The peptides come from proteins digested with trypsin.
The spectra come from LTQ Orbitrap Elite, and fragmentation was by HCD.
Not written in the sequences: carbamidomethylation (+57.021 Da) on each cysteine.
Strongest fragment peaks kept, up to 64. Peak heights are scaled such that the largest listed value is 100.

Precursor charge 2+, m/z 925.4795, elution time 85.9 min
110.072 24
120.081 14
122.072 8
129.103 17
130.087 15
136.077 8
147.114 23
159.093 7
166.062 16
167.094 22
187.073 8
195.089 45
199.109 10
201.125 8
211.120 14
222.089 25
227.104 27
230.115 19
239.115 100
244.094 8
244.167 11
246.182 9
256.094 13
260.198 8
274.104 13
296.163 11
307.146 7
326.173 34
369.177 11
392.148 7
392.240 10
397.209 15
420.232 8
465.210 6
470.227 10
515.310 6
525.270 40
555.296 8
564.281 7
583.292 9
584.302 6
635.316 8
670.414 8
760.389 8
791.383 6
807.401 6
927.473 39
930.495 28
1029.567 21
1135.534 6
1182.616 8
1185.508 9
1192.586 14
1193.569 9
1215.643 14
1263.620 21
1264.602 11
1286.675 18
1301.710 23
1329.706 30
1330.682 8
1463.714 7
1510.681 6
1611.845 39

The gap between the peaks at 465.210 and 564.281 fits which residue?
They sit 99.071 apart, and that matches valine (V) (residue mass 99.068).

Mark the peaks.
147.114,y1+ +K
260.198,y2+ +L
760.389,y6+
930.495,y8+ +GL
1029.567,y9+ +V
1215.643,y10+ +W
1286.675,y11+ +A
1611.845,y14+ +PEV
239.115,b2+ +TH
465.210,b4+ +PE
564.281,b5+ +V
635.316,b6+ +A
129.103,y1-H2O+
130.087,y1-NH3+
211.120,a2+
326.173,int PEV
397.209,int PEVA
583.292,int PEVAW
110.072,imm(H)
159.093,imm(W)

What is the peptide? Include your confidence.
- THPEVAWVGLNEEQLK - confident, 99%